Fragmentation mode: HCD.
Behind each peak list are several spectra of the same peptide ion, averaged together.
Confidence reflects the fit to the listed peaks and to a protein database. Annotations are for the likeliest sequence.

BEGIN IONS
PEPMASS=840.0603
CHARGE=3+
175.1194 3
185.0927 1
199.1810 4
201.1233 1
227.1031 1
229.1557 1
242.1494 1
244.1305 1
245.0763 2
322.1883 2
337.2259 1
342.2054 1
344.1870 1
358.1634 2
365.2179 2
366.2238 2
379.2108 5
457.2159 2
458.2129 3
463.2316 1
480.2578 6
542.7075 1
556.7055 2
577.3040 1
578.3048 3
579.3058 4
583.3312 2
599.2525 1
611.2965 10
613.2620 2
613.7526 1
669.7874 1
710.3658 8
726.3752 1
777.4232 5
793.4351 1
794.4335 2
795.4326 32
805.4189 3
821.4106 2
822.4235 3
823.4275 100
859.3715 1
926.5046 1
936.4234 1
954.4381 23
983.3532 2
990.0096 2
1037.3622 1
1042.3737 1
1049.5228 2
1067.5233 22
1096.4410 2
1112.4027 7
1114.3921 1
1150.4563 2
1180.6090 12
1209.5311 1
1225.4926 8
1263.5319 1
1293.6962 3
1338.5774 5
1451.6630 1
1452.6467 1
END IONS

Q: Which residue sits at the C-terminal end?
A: R (arginine).

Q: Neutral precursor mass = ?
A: That works out to 2517.159 Da: (m/z − 1.00728) × 3.

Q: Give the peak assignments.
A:
175.1194 → y1
322.1883 → y2
379.2108 → y3
480.2578 → y4
611.2965 → y5
710.3658 → y6
954.4381 → y8
1067.5233 → y9
1180.6090 → y10
1293.6962 → y11
1112.4027 → b8
1225.4926 → b9
1338.5774 → b10
1451.6630 → b11
463.2316 → y4-17
936.4234 → y8-18
242.1494 → internal-GAL
342.2054 → internal-IID
358.1634 → internal-IDE
1452.6467 → b11 13C

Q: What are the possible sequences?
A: ALC(+305.07)DEFGALLIIDEVMTGFR
Confidence: 0.99

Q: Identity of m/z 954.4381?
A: The annotation at m/z 954.4381 is y8, which stands for the last 8 residues (DEVMTGFR), charge 1+.

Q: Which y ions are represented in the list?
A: y1, y2, y3, y4, y5, y6, y8, y9, y10 and y11.

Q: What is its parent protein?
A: Glutamate-1-semialdehyde 2,1-aminomutase (hemL, P23893), residues 225 to 244.

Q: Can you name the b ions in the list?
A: b8, b9, b10 and b11.